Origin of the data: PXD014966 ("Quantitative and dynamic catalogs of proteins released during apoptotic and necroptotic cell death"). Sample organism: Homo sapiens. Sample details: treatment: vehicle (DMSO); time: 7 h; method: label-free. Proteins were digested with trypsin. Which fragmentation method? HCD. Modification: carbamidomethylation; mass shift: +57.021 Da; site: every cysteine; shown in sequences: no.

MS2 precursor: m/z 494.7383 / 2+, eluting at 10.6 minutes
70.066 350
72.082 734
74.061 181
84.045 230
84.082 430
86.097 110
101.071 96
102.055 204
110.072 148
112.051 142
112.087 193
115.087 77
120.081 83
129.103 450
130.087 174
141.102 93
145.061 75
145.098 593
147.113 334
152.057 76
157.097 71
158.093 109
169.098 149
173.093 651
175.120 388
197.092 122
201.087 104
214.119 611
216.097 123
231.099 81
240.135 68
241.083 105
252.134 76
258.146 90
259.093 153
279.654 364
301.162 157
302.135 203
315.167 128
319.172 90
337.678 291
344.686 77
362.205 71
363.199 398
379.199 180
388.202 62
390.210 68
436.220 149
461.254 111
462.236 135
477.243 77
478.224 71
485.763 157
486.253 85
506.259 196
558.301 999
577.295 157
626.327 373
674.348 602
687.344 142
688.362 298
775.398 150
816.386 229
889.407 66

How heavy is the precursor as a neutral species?
The value is 987.462 Da, the product of (m/z − 1.00728) and 2.

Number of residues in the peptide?
Residue count: 10.

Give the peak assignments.
70.066 P immonium, 74.061 a1+, 84.045 E-H2O immonium, 102.055 E immonium, 112.087 R-NH3 immonium, 145.098 a2+, 158.093 y1-NH3+, 173.093 b2+, 175.120 y1+, 216.097 internal ASG, 240.135 internal PAA, 279.654 y6++, 301.162 y3-H2O+, 302.135 b3+, 319.172 y3+, 390.210 y4+, 558.301 y6+, 687.344 y7+, 816.386 y8+

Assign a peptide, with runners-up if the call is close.
TAEEPAASGR
ID confidence: 0.99

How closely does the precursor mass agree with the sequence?
Using the theoretical m/z of 494.7383, one obtains an error of -0.1 ppm.